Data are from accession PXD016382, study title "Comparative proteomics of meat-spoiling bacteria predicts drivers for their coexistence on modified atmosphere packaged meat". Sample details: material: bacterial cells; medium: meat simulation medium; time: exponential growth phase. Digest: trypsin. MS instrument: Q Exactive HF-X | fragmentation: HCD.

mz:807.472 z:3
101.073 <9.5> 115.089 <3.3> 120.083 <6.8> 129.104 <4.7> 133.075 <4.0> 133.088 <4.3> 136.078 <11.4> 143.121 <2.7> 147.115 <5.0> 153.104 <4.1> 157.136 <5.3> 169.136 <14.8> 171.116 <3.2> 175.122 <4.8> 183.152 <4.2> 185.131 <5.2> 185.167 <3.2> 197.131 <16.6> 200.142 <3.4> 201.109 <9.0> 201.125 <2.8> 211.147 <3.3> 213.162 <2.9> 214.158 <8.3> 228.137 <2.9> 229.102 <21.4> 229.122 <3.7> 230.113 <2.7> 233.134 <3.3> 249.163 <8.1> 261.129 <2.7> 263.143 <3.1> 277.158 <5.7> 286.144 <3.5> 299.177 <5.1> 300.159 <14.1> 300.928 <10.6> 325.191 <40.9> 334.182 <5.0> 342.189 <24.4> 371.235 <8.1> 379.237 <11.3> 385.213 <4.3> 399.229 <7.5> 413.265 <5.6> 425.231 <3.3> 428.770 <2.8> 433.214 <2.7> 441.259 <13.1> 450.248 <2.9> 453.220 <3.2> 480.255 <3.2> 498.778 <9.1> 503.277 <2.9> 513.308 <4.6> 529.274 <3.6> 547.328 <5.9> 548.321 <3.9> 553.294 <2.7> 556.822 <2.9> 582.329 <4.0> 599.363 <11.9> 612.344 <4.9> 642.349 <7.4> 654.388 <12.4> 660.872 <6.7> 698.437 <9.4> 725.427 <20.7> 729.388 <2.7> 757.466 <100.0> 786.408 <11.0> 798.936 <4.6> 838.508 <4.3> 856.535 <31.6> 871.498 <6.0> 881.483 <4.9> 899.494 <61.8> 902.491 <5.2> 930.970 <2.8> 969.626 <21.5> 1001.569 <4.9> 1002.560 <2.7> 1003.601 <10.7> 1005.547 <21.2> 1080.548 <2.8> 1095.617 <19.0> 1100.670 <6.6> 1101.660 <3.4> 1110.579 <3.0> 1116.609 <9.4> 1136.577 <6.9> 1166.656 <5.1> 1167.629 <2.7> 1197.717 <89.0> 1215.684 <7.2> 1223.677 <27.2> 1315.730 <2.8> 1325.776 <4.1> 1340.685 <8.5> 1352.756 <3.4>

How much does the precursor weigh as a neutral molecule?
Applying (m/z − 1.00728) × 3 yields 2419.394 Da.

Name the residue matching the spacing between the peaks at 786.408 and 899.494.
The residue matching the gap of 113.086 is leucine or isoleucine (L/I), residue mass 113.084.

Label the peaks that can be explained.
y1 +R	175.12
y5	547.33
y7 +PI	757.47
y7(2+)	379.24
y8 +V	856.54
y8(2+)	428.77
y9 +I	969.63
y10 +M	1100.67
y11 +P	1197.72
y11(2+)	599.36
y12 +Q	1325.78
b3 +KEI	371.24
b5 +AA	513.31
b6 +E	642.35
b7 +S	729.39
b8 +G	786.41
b9 +L	899.49
b9(2+)	450.25
b10(2+) +P	498.78
b11 +V	1095.62
b12 +Q	1223.68
b12(2+)	612.34
b13(2+) +P	660.87
y12-18(2+)	654.39
b9-18	881.48
a9	871.50
internal-GL-28	143.12
internal-IA-28	157.14
internal-PV-28	169.14
internal-GL	171.12
internal-LP-28	183.15
internal-IA	185.13
internal-IV-28	185.17
internal-PV	197.13
internal-VQ-28	200.14
internal-PM-28	201.11
internal-IS	201.13
internal-LP	211.15
internal-IV	213.16
internal-VQ	228.14
internal-PM	229.10
internal-PVQ	325.19
internal-PMI	342.19
internal-EIAA	385.21
internal-PMIV	441.26
immonium Q	101.07

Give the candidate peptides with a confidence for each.
- KEIAAESGLPVQPMIVPISALTR [very high, 99%]